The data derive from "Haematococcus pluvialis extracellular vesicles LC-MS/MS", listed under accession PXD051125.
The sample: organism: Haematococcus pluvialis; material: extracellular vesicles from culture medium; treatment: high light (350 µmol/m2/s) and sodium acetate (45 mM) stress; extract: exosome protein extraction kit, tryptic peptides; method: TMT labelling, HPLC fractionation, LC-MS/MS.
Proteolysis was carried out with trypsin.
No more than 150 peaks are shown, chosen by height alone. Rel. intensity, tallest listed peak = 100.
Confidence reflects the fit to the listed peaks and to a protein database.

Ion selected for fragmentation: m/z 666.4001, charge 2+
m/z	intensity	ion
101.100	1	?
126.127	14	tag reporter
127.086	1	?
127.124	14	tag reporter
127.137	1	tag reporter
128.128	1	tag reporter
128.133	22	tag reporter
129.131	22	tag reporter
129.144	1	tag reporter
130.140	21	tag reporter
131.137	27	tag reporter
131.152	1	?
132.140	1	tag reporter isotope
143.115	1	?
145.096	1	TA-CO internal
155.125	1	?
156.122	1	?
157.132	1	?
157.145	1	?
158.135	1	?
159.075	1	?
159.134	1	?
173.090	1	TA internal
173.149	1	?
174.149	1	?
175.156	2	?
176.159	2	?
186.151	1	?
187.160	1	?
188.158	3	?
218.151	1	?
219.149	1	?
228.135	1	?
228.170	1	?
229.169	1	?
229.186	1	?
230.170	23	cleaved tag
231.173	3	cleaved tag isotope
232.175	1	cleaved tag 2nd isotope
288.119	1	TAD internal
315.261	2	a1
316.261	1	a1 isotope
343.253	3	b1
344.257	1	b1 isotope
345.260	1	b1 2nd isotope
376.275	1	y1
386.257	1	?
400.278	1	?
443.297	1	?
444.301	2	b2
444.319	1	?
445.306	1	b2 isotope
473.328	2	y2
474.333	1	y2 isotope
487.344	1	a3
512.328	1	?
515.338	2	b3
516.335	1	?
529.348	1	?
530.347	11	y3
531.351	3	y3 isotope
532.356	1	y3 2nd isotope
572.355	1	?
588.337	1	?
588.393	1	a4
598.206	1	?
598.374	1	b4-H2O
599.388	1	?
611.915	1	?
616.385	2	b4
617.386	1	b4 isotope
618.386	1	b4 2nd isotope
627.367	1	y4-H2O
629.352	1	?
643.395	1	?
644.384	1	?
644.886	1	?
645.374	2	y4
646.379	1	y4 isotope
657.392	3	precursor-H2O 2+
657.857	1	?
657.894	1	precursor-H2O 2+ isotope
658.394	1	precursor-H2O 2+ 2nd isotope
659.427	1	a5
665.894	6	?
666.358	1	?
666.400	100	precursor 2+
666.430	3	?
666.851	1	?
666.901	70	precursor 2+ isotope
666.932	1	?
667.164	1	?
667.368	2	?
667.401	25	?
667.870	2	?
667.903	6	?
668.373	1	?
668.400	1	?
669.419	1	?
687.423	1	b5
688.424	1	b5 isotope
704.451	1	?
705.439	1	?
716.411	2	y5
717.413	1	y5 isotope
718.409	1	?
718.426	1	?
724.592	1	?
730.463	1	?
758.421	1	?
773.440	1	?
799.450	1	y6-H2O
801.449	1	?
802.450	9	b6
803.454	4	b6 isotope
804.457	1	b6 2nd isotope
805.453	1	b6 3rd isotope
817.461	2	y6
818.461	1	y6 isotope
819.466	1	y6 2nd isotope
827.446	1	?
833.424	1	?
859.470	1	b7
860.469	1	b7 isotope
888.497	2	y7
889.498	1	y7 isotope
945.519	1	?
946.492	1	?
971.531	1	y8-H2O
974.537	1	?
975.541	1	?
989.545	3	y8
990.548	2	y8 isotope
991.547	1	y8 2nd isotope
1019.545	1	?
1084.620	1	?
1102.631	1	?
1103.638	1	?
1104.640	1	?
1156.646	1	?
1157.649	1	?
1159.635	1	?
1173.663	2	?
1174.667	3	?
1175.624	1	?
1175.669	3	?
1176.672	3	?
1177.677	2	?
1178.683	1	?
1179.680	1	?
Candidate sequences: {"[TMT6plex]-ITATADGPK[TMT6plex]": 0.99}
Mods: a TMT 6/10/11-plex tag on the N-terminus and a TMT 6/10/11-plex tag on K9; Formula: C53[13C]8H104N12[15N]2O18; Calculated monoisotopic mass: 1330.7862 Da; Precursor error: -0.4 ppm; Explained intensity: 81%; Bond coverage: 8 of 8; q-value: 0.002; Neutral mass: 1330.786 Da; Residues the ladder does not order: none